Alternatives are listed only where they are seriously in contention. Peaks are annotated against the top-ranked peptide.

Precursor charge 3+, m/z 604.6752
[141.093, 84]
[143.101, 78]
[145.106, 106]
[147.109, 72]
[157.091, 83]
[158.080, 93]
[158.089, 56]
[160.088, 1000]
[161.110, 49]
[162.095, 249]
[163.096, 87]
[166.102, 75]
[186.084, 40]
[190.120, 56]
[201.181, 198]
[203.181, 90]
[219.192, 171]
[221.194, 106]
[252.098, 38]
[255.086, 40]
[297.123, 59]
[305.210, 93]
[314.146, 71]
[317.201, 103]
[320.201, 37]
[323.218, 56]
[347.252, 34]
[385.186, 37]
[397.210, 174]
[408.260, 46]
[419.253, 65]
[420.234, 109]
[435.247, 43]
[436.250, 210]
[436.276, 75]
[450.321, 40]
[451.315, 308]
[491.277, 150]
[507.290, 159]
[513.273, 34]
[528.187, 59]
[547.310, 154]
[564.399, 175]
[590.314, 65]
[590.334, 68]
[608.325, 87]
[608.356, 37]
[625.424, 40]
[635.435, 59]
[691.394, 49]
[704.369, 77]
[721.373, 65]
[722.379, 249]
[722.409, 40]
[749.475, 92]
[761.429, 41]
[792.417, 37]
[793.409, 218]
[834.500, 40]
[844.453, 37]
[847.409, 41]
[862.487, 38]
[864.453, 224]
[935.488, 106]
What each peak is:
- 451.315: y1
- 564.399: y2
- 635.435: y3
- 749.475: y4
- 436.250: b1
- 507.290: b2
- 608.325: b3
- 722.379: b4
- 793.409: b5
- 864.453: b6
- 935.488: b7
- 704.369: b4-H2O
- 408.260: a1
- 314.146: int(AQN)
- 305.210: intact tag
Possible peptides: {"(+304.21)-MATNAAAQNAIK(+304.21)": 0.99}
PTMs: an iTRAQ 8-plex tag on the N-terminus and an iTRAQ 8-plex tag on K12
Elemental formula: C63[13C]14H134N22[15N]2O23S
Cleavages seen: 11 of 11
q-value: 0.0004
Species: Mus musculus
Order not shown by the fragments: none

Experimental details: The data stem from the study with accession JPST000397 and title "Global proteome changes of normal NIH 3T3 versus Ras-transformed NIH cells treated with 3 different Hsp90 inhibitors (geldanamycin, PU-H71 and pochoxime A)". Sample from Mus musculus. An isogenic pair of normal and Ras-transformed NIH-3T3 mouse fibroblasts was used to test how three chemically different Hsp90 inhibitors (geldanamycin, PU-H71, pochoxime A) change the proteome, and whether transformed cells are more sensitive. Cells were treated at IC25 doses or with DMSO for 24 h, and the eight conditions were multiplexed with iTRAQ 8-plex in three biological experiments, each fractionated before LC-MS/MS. Recorded for this sample: material: cultured fibroblast cells; time: 24 h treatment; medium: DMEM with 10% fetal bovine serum; mixed in run: normal NIH-3T3 and Ras-transformed NIH-3T3 cells treated with vehicle (DMSO), geldanamycin, PU-H71 or pochoxime A. Digestion of the proteins employed trypsin. MS used: TripleTOF 5600.